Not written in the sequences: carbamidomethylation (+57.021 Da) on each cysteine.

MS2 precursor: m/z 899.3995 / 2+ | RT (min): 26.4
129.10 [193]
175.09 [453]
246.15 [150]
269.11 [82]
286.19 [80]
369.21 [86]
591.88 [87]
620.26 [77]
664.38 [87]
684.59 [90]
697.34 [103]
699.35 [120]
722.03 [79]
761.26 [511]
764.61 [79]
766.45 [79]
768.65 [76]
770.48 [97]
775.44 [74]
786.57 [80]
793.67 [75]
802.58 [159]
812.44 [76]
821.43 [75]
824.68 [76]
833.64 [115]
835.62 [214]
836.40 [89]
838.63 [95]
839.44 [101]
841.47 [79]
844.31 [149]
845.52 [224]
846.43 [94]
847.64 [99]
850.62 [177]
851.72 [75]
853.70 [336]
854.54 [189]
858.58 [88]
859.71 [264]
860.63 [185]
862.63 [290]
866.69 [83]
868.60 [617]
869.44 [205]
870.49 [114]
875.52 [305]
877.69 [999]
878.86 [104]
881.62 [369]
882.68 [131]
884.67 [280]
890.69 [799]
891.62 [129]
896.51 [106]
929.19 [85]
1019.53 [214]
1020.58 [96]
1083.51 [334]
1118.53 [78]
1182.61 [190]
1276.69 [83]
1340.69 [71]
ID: TDLGAGTVGSQM[Oxidation]SSEDAR [90%]
PTMs: oxidation on M12
Chemical formula: C69H116N22O32S
Calculated mass: 1796.7847 Da
Mass error: -0.1 ppm
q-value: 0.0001
Species: Toxoplasma gondii
Measured neutral mass: 1796.784 Da
Order not shown by the fragments: T1-A5, G6-T7, G9-S10, Q11-M12, S13-D16
Assigned peaks: y1+ 175.09; y2+ 246.15; b4-H2O+ 369.21; y11++ 591.88; y6+ 664.38; b8-H2O+ 697.34; b10-H2O+ 841.47; b10+ 859.71; b10+ M+1 860.63; precursor-H2O++ 890.69; y10+ 1083.51; y11+ 1182.61; y13+ 1340.69

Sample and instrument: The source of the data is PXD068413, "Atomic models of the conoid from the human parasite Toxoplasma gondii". organism=Toxoplasma gondii. The peptides result from digestion with trypsin. Instrument for these spectra: Orbitrap Eclipse. MS2 resolution: low (0.5 m/z tolerance).